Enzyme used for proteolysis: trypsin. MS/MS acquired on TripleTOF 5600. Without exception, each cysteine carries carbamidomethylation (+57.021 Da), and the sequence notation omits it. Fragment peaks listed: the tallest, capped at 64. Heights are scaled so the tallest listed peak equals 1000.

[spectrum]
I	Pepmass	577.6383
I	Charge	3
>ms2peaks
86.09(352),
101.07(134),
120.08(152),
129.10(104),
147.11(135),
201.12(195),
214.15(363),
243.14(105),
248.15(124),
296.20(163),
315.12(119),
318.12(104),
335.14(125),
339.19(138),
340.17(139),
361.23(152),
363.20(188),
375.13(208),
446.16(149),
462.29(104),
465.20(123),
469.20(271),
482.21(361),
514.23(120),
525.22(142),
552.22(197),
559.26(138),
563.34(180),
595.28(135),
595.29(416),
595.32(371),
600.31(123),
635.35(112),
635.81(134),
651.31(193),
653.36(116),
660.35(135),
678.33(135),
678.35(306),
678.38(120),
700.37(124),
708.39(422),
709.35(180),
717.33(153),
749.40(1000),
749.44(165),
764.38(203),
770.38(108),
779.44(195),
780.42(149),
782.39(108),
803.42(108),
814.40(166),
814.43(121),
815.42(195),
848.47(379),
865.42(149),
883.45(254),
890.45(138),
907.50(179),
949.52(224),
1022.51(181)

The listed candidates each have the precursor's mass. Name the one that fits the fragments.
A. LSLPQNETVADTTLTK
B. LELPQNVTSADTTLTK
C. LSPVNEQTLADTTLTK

A, peptide LSLPQNETVADTTLTK.

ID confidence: very high, 99%
Peak annotations:
129.10: y1-H2O
201.12: b2
296.20: b3-H2O
462.29: y4
563.34: y5
635.35: b6-H2O
653.36: b6
660.35: y6-H2O
678.35: y6
700.37: y13-H2O^2
709.35: y13^2
749.40: y7
782.39: b7
848.47: y8
883.45: b8
949.52: y9